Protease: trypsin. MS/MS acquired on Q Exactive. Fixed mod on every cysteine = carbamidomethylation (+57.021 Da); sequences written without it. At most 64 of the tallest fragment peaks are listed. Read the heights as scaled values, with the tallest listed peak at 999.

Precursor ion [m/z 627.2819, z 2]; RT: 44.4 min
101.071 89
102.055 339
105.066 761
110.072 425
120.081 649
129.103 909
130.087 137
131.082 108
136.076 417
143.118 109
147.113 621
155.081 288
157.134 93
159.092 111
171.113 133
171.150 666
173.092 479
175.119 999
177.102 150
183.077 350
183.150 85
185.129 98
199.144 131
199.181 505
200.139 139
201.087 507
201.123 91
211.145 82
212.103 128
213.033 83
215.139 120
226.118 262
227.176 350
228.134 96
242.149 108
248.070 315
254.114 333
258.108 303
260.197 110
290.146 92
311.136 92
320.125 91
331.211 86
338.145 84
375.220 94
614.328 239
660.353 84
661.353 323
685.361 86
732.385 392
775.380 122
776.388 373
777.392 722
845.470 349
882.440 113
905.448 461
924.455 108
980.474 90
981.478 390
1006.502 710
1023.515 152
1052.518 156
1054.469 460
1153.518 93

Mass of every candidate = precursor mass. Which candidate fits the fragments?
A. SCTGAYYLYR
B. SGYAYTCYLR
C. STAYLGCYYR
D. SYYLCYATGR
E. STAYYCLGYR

It is A, SCTGAYYLYR.

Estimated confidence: very strong
Fragment assignments: imm(Y) at 136.076 | y1 at 175.119 | b2 at 248.070 | y4 at 614.328 | y5 at 777.392 | y7 at 905.448 | y8 at 1006.502